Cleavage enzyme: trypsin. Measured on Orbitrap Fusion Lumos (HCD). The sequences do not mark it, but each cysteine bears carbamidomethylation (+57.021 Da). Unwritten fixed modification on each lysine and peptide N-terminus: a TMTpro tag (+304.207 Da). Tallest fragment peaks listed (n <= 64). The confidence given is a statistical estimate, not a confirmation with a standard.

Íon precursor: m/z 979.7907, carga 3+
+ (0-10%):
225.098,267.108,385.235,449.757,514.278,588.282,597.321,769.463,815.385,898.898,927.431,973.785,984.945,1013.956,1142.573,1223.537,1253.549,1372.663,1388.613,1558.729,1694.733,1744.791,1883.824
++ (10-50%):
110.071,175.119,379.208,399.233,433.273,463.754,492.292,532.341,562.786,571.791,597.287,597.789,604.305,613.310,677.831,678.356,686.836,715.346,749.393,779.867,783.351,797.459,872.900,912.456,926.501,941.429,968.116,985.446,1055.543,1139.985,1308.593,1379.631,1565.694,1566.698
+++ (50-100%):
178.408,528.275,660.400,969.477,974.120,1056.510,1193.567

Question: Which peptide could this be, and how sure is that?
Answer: QVQHEESTEGEADHSGYAGELGFR - confident

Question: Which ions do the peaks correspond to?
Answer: imm. H = 110.071, y1 = 175.119, internal-HS = 225.098, internal-HE = 267.108, y3 = 379.208, b4++ = 399.233, b1 = 433.273, b5++ = 463.754, y4 = 492.292, b6++ = 528.275, b2 = 532.341, b7-H2O++ = 562.786, b7++ = 571.791, y11-H2O++ = 588.282, y11++ = 597.287, y11++ M+1 = 597.789, y5-NH3 = 604.305, b8-H2O++ = 613.310, b3 = 660.400, b9-H2O++ = 677.831, y6 = 678.356, b9++ = 686.836, b10++ = 715.346, y7 = 749.393, a4 = 769.463, b11++ = 779.867, y15++ = 783.351, b4 = 797.459, b12++ = 815.385, b13++ = 872.900, y8 = 912.456, b5 = 926.501, b14++ = 941.429, y9 = 969.477, prec-H2O+++ = 973.785, prec-NH3+++ = 974.120, b15++ = 984.945, b15++ M+1 = 985.446, b6 = 1055.543, y10 = 1056.510, b7 = 1142.573, y11 = 1193.567, b20++ = 1223.537, y12 = 1308.593, b9 = 1372.663, y13 = 1379.631, b11 = 1558.729, y15 = 1565.694, y15 M+1 = 1566.698, y16 = 1694.733, b13 = 1744.791

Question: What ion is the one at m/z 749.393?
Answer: m/z 749.393: y7, the last 7 residues (AGELGFR), charge 1+.

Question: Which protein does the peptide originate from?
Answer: Ubiquitin recognition factor in ER-associated degradation protein 1 (UFD1, Q92890), residues 203 to 226.

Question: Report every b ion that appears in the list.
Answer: b1, b2, b3, b4, b5, b6, b7, b9, b10, b11, b12, b13, b14, b15 and b20.